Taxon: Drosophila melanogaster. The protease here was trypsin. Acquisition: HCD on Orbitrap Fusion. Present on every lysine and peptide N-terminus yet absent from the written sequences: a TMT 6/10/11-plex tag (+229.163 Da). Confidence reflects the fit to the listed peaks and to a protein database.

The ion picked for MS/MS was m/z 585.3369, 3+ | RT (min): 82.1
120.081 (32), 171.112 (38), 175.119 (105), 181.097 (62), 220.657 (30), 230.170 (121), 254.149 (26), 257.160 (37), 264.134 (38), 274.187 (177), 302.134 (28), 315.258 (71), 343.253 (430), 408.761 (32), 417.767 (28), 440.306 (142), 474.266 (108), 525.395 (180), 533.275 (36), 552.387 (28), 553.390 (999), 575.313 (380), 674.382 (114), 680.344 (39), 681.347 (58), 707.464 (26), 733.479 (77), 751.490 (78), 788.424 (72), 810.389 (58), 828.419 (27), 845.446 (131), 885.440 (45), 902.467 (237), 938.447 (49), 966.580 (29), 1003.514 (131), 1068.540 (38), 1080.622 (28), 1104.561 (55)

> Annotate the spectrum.
y1 = 175.119; tag ion = 230.170; y2-NH3 = 257.160; y2 = 274.187; internal TAE = 302.134; a1 = 315.258; b1 = 343.253; b2 = 440.306; y4 = 474.266; a3 = 525.395; b3 = 553.390; y5 = 575.313; y6 = 674.382; b5-H2O = 733.479; b5 = 751.490; y7 = 788.424; y8-NH3 = 828.419; y8 = 845.446; y9-NH3 = 885.440; y9 = 902.467; b8 = 966.580; y10 = 1003.514; b9 = 1080.622; y11 = 1104.561

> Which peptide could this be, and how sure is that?
LPLPTTGGNVTAEVR [0.99]

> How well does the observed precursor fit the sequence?
m/z (calc) = 585.3385; error = -2.7 ppm.

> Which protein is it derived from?
Filamin-A (cher, Q9VEN1), residues 1358 to 1372.

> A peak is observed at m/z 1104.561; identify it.
The ion y11 accounts for m/z 1104.561: the last 11 residues (TTGGNVTAEVR), charge 1+.